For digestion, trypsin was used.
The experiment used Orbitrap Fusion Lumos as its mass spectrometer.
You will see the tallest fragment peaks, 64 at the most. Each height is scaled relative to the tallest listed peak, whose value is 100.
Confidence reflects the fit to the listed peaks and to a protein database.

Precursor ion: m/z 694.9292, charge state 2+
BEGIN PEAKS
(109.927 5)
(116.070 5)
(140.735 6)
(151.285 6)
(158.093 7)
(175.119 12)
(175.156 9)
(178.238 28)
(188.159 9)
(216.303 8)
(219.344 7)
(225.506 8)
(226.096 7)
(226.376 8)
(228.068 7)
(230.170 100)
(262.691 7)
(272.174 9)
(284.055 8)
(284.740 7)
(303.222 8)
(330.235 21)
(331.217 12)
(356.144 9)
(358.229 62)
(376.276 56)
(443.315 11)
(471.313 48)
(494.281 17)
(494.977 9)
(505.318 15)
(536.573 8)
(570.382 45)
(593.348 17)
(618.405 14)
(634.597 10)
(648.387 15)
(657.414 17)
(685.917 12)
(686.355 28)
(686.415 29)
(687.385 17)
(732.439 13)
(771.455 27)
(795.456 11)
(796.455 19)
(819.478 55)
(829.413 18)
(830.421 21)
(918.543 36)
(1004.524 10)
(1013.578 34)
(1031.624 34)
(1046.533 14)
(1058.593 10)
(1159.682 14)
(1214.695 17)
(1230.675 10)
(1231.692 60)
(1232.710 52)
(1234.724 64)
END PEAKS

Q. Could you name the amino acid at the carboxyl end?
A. Lysine [K].

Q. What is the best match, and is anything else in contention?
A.
  (+229.16)-QLVSNLEK(+229.16): firm

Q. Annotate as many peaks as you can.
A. whole tag (230.17) | a1 (330.24) | b1 (358.23) | y1 (376.28) | a2 (443.32) | b2 (471.31) | y2 (505.32) | b3 (570.38) | y3 (618.41) | b4 (657.41) | prec-NH3 2+ (686.42) | y4 (732.44) | b5 (771.46) | y5 (819.48) | y6 (918.54) | b7 (1013.58) | y7 (1031.62)